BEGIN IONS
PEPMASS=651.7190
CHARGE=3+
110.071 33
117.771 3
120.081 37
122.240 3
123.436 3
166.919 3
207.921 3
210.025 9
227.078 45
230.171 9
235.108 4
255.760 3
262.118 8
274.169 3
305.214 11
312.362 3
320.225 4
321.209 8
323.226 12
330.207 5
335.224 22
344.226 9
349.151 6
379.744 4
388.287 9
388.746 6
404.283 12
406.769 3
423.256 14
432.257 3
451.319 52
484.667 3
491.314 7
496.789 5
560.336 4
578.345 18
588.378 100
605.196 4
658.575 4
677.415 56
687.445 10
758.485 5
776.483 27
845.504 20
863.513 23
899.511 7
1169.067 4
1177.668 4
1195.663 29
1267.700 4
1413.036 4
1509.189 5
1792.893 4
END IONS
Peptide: [TMTpro]-VSSVVSFNAAVHK[TMTpro] 0.99
Calculated mass: 1952.1340 Da | Mass error: +0.6 ppm | Explained intensity: 69% | Bond coverage: 10 of 12 | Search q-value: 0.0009 | Residues the ladder does not order: F7-A9
Fragment matches:
immonium H	110.07
immonium F	120.08
int. SF	235.11
int. FN	262.12
intact tag	305.21
y3++	344.23
int. SFN	349.15
y4++	379.74
b1	404.28
y1	451.32
b2	491.31
b3-H2O	560.34
b3	578.35
y2	588.38
b4	677.42
y3	687.45
y4	758.49
b5	776.48
b6-H2O	845.50
b6	863.51
y8	1177.67
b9	1195.66

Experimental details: Proteins were digested with trypsin. Instrument for these spectra: Orbitrap Exploris 480. Fragments with a clear isotope pattern were recalculated as singly charged ions.